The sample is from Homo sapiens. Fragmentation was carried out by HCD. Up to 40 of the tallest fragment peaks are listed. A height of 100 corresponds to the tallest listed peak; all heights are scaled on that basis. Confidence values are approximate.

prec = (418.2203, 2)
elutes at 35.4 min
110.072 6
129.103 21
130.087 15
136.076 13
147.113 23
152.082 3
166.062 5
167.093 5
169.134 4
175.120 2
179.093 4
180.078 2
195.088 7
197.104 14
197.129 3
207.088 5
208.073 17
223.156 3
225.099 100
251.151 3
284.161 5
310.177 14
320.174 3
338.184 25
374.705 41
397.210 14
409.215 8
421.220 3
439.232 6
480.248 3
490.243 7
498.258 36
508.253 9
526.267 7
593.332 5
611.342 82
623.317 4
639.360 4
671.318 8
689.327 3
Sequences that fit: {"SHITSYK": "99%"}
Mods: none | Formula: C37H58N10O12 | Mass error: +3.0 ppm | Explained intensity: 87%
Explained peaks:
imm. H 110.072
y(1)-H2O 129.103
y(1)-NH3 130.087
imm. Y 136.076
y(1) 147.113
a(2) 197.104
b(2)-H2O 207.088
internal-HI-CO 223.156
b(2) 225.099
internal-HI 251.151
y(2) 310.177
b(3)-H2O 320.174
b(3) 338.184
y(6)++ 374.705
y(3) 397.210
precursor-H2O++ 409.215
b(4)-H2O 421.220
b(4) 439.232
y(4)-H2O 480.248
y(4) 498.258
b(5)-H2O 508.253
b(5) 526.267
y(5)-H2O 593.332
y(5) 611.342
b(6)-H2O 671.318
b(6) 689.327